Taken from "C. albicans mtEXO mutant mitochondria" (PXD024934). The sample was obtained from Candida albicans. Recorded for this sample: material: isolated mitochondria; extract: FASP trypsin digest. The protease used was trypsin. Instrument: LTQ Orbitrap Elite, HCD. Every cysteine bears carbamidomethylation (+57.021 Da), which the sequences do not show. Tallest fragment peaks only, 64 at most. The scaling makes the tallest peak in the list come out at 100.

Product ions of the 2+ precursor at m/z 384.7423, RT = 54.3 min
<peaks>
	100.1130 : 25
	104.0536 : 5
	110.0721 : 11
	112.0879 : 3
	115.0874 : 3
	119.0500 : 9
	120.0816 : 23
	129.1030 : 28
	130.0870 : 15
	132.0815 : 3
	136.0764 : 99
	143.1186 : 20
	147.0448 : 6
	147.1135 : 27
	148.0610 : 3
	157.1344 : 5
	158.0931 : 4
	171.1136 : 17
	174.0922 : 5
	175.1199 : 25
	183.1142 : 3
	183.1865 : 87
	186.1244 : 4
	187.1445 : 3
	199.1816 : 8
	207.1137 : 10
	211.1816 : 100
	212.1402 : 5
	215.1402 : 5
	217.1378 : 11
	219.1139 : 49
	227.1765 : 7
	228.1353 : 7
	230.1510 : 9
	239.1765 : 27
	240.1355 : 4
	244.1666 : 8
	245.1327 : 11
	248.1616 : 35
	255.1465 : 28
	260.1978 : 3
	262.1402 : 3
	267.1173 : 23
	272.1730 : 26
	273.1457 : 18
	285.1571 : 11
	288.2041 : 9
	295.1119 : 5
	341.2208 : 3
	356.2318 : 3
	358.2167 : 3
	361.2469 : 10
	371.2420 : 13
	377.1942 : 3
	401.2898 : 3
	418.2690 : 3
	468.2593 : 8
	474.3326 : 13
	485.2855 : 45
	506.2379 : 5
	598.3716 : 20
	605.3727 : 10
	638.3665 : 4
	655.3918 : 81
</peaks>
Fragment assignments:
y1 +R: 175.1199
y2 +P: 272.1730
y3 +V: 371.2420
y4 +N: 485.2855
y5 +L: 598.3716
y6 +G: 655.3918
b2 +LG: 171.1136
y1-NH3: 158.0931
y2-NH3: 255.1465
y4-NH3: 468.2593
y6-NH3: 638.3665
a2: 143.1186
internal GLN: 285.1571
imm. R-NH3: 112.0879
Match: LGLNVPR
Match probability: 99%
Chemical formula: C34H61N11O9
Calculated mass: 767.4654 Da
Precursor mass error: +6.1 ppm
Backbone bonds with an ion: 6 of 6
Protein match: Altered inheritance of mitochondria protein 9, mitochondrial (AIM9, Q5A922)
Position in protein: 190-196
Order taken from the database: none